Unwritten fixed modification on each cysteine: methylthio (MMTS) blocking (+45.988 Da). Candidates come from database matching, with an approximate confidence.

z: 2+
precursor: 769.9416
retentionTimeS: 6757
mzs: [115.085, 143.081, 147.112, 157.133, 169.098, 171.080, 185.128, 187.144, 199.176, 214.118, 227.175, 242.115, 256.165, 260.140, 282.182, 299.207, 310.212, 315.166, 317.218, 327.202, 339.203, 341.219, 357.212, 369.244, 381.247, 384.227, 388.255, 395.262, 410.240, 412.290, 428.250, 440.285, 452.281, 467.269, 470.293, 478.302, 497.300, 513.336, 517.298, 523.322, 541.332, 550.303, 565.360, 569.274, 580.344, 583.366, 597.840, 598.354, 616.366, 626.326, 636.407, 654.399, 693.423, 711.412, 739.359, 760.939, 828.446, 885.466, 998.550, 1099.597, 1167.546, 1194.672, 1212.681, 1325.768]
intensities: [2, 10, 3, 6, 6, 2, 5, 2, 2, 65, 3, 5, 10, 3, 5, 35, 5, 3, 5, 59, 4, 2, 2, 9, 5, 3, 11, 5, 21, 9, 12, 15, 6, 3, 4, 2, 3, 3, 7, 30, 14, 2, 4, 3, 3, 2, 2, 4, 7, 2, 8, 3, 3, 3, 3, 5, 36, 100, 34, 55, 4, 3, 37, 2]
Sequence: AAAILTLGPDVEAGLK, probability 0.99
Modified residues: none; Calculated mass: 1537.8716 Da; Precursor mass error: -1.9 ppm; Intensity explained: 81%; Cleavages seen: 12 of 15; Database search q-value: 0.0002; Source protein: Lipocln_cytosolic_FA-bd_dom domain-containing protein (HPBE_LOCUS12866, A0A183FWN1); Protein positions: 22-37; Neutral mass: 1537.869 Da; Order not fixed by the main ion series: P9-D10, G14-L15
Ion assignments:
mz,ion
115.085,a2+
143.081,b2+
147.112,y1+
157.133,internal AI-CO
185.128,internal AI
214.118,b3+
227.175,internal IL
256.165,internal AAI
299.207,y3-H2O+
317.218,y3+
327.202,b4+
388.255,y4+
412.290,a5+
440.285,b5+
513.336,a6+
517.298,y5+
523.322,b6-H2O+
541.332,b6+
550.303,y11++
597.840,y12-H2O++
598.354,y6-H2O+
616.366,y6+
636.407,b7-H2O+
693.423,b8-H2O+
760.939,precursor-H2O++
828.446,y8+
885.466,y9+
998.550,y10+
1099.597,y11+
1194.672,y12-H2O+
1212.681,y12+
1325.768,y13+

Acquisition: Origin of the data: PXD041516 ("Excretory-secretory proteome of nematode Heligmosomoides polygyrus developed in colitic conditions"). The biological material was derived from Heligmosomoides polygyrus bakeri. Sample conditions: material: excretory-secretory products; time: L4 stage (6 days post infection). The proteins had been digested by trypsin. The peptides were measured on LTQ Orbitrap Elite.